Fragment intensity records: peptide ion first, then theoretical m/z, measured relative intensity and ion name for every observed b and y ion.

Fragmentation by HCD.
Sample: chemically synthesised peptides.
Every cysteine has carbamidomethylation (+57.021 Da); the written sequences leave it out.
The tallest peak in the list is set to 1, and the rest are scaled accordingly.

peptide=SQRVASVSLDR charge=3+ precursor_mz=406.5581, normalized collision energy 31
175.119 <0.41> <y1>
216.098 <0.03> <b2>
245.635 <0.05> <y4++>
290.146 <0.19> <y2>
315.172 <0.05> <b6++>
372.199 <0.08> <b3>
403.230 <0.25> <y3>
471.267 <0.09> <b4>
490.262 <1.00> <y4>
501.788 <0.12> <y9++>
542.305 <0.12> <b5>
565.817 <0.04> <y10++>
589.330 <0.12> <y5>
629.337 <0.38> <b6>
676.362 <0.12> <y6>
728.405 <0.10> <b7>

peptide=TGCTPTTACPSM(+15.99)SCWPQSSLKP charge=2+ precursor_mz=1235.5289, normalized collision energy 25
244.166 <0.19> <y2>
420.155 <0.14> <b4>
444.282 <0.18> <y4>
531.314 <0.17> <y5>
756.425 <0.82> <y7>
790.340 <0.30> <b8>
942.504 <0.10> <y8>
950.371 <0.63> <b9>
1025.955 <1.00> <y18++>
1076.479 <0.18> <y19++>
1520.687 <0.55> <y13>
1680.718 <0.12> <y14>

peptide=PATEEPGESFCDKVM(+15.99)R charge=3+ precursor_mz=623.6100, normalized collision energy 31
169.097 <0.41> <b2>
175.119 <0.06> <y1>
270.145 <0.14> <b3>
275.163 <0.03> <y4++>
322.154 <0.04> <y2>
332.676 <0.01> <y5++>
399.187 <0.09> <b4>
412.691 <0.04> <y6++>
421.223 <0.05> <y3>
486.225 <0.06> <y7++>
528.230 <0.18> <b5>
529.742 <0.11> <y8++>
549.318 <0.09> <y4>
594.263 <0.02> <y9++>
622.774 <0.04> <y10++>
625.283 <0.01> <b6>
664.345 <0.06> <y5>
671.300 <1.00> <y11++>
682.304 <0.03> <b7>
735.821 <0.11> <y12++>
800.343 <0.07> <y13++>
811.347 <0.04> <b8>
824.375 <0.10> <y6>
850.866 <0.30> <y14++>
886.385 <0.15> <y15++>
898.379 <0.03> <b9>
971.444 <0.04> <y7>
1058.476 <0.07> <y8>
1244.540 <0.02> <y10>
1341.593 <0.09> <y11>

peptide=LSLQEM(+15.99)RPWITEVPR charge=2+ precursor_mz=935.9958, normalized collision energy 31
175.119 <0.66> <y1>
201.123 <0.11> <b2>
272.172 <0.59> <y2>
371.240 <0.93> <y3>
500.283 <0.14> <y4>
571.309 <0.08> <b5>
577.327 <0.19> <y9++>
601.330 <0.20> <y5>
650.845 <0.35> <y10++>
686.358 <0.08> <b11++>
714.414 <0.09> <y6>
718.344 <0.08> <b6>
874.445 <0.16> <b7>
997.547 <1.00> <y8>
1500.752 <0.19> <b12>
1599.820 <0.12> <b13>

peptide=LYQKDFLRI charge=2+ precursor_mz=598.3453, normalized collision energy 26
132.102 <0.01> <y1>
277.155 <0.21> <b2>
288.203 <0.05> <y2>
396.242 <0.01> <y6++>
401.287 <0.03> <y3>
405.213 <0.15> <b3>
460.272 <0.32> <y7++>
532.798 <0.17> <b8++>
533.308 <0.11> <b4>
541.803 <1.00> <y8++>
548.355 <0.17> <y4>
648.335 <0.08> <b5>
663.382 <0.44> <y5>
791.477 <0.57> <y6>
795.404 <0.02> <b6>
908.488 <0.03> <b7>
919.536 <0.55> <y7>
1082.599 <0.07> <y8>

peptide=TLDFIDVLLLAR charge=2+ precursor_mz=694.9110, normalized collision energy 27
175.119 <0.16> <y1>
215.139 <0.25> <b2>
330.166 <0.27> <b3>
359.240 <0.10> <y3>
477.234 <0.27> <b4>
585.408 <0.21> <y5>
799.504 <1.00> <y7>
912.588 <0.43> <y8>
1059.656 <0.20> <y9>
1174.683 <0.52> <y10>

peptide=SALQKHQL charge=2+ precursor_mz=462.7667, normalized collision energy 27
159.076 <0.48> <b2>
383.732 <1.00> <y6++>
397.219 <0.63> <y3>
419.251 <0.28> <y7++>
525.314 <0.31> <y4>
653.373 <0.39> <y5>
665.373 <0.24> <b6>
766.457 <0.46> <y6>

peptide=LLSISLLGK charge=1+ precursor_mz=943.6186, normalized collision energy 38
147.113 <0.14> <y1>
204.134 <0.68> <y2>
227.175 <0.84> <b2>
314.207 <1.00> <b3>
317.218 <0.56> <y3>
427.292 <0.16> <b4>
430.302 <0.20> <y4>
514.324 <0.25> <b5>
517.334 <0.31> <y5>
627.408 <0.03> <b6>
630.419 <0.06> <y6>
717.451 <0.09> <y7>

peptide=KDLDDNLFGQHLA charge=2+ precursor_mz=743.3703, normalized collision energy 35
203.139 <0.17> <y2>
244.129 <0.41> <b2>
340.198 <1.00> <y3>
357.213 <0.27> <b3>
407.701 <0.02> <b7++>
450.240 <0.07> <y8++>
468.257 <0.06> <y4>
472.240 <0.29> <b4>
481.235 <0.03> <b8++>
509.746 <0.02> <b9++>
525.278 <0.34> <y5>
573.775 <0.02> <b10++>
587.267 <0.24> <b5>
642.304 <0.50> <b11++>
672.346 <0.29> <y6>
679.323 <0.02> <y12++>
698.846 <0.10> <b12++>
701.310 <0.16> <b6>
785.430 <0.08> <y7>
814.394 <0.33> <b7>
899.473 <0.09> <y8>
961.463 <0.15> <b8>
1014.500 <0.09> <y9>
1018.484 <0.12> <b9>
1129.527 <0.25> <y10>
1146.543 <0.57> <b10>
1242.611 <0.07> <y11>
1283.601 <0.04> <b11>
1357.638 <0.06> <y12>

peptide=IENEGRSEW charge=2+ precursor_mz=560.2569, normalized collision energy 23
205.097 <0.22> <y1>
243.134 <0.59> <b2>
334.140 <0.02> <y2>
357.177 <0.08> <b3>
421.172 <0.02> <y3>
439.194 <0.12> <y7++>
458.212 <0.09> <b8++>
486.219 <0.08> <b4>
503.715 <0.07> <y8++>
543.241 <0.02> <b5>
577.273 <0.02> <y4>
634.294 <0.24> <y5>
699.342 <0.03> <b6>
763.337 <0.14> <y6>
786.374 <0.04> <b7>
877.380 <1.00> <y7>
915.417 <0.29> <b8>
1006.422 <0.26> <y8>

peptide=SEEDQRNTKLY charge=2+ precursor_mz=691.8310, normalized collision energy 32
182.081 <0.09> <y1>
217.082 <0.37> <b2>
295.165 <0.17> <y2>
346.124 <0.06> <b3>
423.260 <0.05> <y3>
430.181 <0.01> <b7++>
461.151 <0.05> <b4>
461.759 <0.06> <y7++>
480.704 <0.03> <b8++>
519.272 <0.01> <y8++>
524.308 <0.01> <y4>
544.752 <0.11> <b9++>
583.794 <0.09> <y9++>
589.210 <0.01> <b5>
601.294 <1.00> <b10++>
638.351 <0.01> <y5>
648.315 <0.02> <y10++>
745.311 <0.07> <b6>
794.452 <0.04> <y6>
859.354 <0.11> <b7>
922.510 <0.09> <y7>
960.402 <0.30> <b8>
1037.537 <0.06> <y8>
1088.497 <0.31> <b9>
1166.580 <0.06> <y9>
1201.581 <0.01> <b10>

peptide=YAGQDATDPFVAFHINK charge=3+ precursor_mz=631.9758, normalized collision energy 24
147.113 <0.16> <y1>
235.108 <0.50> <b2>
261.156 <0.16> <y2>
292.129 <0.10> <b3>
374.240 <0.07> <y3>
420.188 <0.09> <b4>
511.299 <0.11> <y4>
536.801 <0.48> <y9++>
594.314 <0.24> <y10++>
644.838 <0.10> <y11++>
658.367 <0.20> <y5>
680.356 <0.19> <y12++>
729.404 <0.32> <y6>
737.870 <0.47> <y13++>
801.899 <0.09> <y14++>
822.326 <0.10> <b8>
828.473 <0.20> <y7>
830.410 <1.00> <y15++>
865.928 <0.29> <y16++>
1072.594 <0.30> <y9>

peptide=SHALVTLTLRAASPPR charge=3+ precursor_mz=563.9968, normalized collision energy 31
175.119 <0.04> <y1>
225.098 <0.35> <b2>
296.135 <0.16> <b3>
369.224 <0.02> <y3>
377.720 <0.01> <y7++>
409.219 <0.04> <b4>
456.257 <0.01> <y4>
484.785 <0.01> <y9++>
508.288 <0.02> <b5>
527.294 <0.01> <y5>
541.327 <0.01> <y10++>
591.851 <0.13> <y11++>
598.331 <0.01> <y6>
641.385 <0.21> <y12++>
697.928 <0.40> <y13++>
733.446 <1.00> <y14++>